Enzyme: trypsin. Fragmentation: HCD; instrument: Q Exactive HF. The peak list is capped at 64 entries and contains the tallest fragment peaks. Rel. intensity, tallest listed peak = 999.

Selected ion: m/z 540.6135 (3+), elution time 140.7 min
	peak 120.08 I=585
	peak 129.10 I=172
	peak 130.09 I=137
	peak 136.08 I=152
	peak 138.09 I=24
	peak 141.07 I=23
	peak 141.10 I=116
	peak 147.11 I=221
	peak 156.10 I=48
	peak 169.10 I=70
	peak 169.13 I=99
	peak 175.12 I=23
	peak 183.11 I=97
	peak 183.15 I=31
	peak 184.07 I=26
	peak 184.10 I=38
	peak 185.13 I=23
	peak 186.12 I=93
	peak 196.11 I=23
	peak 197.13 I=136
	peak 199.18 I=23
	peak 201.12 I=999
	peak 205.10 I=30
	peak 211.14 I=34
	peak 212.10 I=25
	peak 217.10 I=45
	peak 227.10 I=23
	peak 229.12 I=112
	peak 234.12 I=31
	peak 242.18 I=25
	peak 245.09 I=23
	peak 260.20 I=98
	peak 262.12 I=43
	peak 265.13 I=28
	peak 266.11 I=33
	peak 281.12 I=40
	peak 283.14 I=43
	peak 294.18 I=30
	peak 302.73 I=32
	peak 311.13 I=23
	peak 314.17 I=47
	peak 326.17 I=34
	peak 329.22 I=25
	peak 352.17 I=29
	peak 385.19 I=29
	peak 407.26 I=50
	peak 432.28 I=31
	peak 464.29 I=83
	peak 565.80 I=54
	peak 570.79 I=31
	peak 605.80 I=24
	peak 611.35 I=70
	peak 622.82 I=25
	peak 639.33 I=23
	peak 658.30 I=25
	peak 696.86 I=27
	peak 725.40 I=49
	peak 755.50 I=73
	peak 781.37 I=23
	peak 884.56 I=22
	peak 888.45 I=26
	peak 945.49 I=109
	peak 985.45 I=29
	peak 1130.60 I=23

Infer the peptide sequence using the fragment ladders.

For precursor m/z 540.6135 and charge 3+: neutral mass 1618.819 Da.

y-ion series, C-terminus onward, starting at 19.018 (water plus a proton):
y1 147.11: +128.09 = K
y2 260.20: +113.09 = L/I
y3 407.26: +147.06 = F
y4 464.29: +57.03 = G
y5 611.35: +147.06 = F
y6 725.40: +114.05 = N
y7 888.45: +163.05 = Y
y8 945.49: +57.04 = G
y9 1130.60: +185.11 = K(+57.02)
From: last y ion; to: whole peptide (MH+); difference: 489.23 = a stretch of undetermined residues

Combined: <gap 489.23>K[Carbamidomethyl]GYNFGFLK. These steps give only the mass of each gap. Mass does not tell L from I, so L stands for either.

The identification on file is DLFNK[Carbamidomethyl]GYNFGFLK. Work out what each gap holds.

489.23 = DLFN (calculated 489.222)
Whole peptide: calculated 1618.814 Da, measured 1618.819.

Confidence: high, 90%
Identified fragments: 120.08 = imm(F), 129.10 = y(1)-H2O, 130.09 = y(1)-NH3, 136.08 = imm(Y), 147.11 = y(1), 201.12 = a(2), 205.10 = internal FG, 229.12 = b(2), 234.12 = internal FN-CO, 242.18 = y(2)-H2O, 260.20 = y(2), 262.12 = internal FN, 407.26 = y(3), 464.29 = y(4), 565.80 = y(9)^2, 611.35 = y(5), 622.82 = y(10)^2, 725.40 = y(6), 888.45 = y(7), 945.49 = y(8), 1130.60 = y(9)